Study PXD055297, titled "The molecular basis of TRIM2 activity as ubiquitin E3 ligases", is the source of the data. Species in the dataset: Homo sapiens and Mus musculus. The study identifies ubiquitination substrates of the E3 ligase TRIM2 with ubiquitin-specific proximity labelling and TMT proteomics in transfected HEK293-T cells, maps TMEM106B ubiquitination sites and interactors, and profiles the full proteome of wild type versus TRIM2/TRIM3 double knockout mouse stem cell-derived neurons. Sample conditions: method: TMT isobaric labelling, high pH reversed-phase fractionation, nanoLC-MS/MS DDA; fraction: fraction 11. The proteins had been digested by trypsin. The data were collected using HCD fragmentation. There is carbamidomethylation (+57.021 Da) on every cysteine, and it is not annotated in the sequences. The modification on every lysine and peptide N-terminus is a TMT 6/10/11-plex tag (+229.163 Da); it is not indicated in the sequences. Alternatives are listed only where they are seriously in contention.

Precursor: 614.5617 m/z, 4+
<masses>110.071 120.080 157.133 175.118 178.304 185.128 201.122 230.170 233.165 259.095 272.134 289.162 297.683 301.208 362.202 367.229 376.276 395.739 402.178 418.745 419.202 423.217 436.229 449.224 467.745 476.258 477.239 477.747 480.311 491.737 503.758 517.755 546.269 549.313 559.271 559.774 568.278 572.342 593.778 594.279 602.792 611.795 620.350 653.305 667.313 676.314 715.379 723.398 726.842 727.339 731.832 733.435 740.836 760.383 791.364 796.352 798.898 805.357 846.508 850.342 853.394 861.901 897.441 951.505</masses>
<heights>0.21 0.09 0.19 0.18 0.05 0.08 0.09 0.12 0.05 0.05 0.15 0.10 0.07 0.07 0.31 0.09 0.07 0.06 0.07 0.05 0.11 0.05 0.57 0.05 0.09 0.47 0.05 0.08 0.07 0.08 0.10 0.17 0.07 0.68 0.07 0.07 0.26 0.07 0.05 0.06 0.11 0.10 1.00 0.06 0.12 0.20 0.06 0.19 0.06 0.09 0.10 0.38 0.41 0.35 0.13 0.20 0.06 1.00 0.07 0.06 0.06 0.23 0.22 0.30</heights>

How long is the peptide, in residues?
It has 19 residues.

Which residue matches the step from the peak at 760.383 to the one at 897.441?
With a residue mass of 137.059, histidine (H) matches the gap of 137.058.

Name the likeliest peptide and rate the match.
{"AVMNDHHTSEEELLAIFNR": "secure, 99%"}

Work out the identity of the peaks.
- 110.071: Imm-H
- 120.080: Imm-F
- 157.133: int(LA-CO)
- 175.118: y1
- 185.128: int(LA)
- 230.170: tag ion
- 272.134: y2-NH3
- 289.162: y2
- 301.208: b1
- 419.202: y3-NH3
- 436.229: y3
- 449.224: b6++
- 517.755: b7++
- 549.313: y4
- 559.271: b8-H2O++
- 559.774: b8-H2O++ isotope
- 568.278: b8++
- 602.792: b9-H2O++
- 611.795: b9++
- 620.350: y5
- 667.313: b10-H2O++
- 676.314: b10++
- 731.832: b11-H2O++
- 733.435: y6
- 740.836: b11++
- 760.383: b5
- 796.352: b12-H2O++
- 805.357: b12++
- 853.394: b13-NH3++
- 861.901: b13++
- 897.441: b6

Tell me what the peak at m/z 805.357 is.
That's b12++ at m/z 805.357, in other words the first 12 residues (AVMNDHHTSEEE), charge 2+.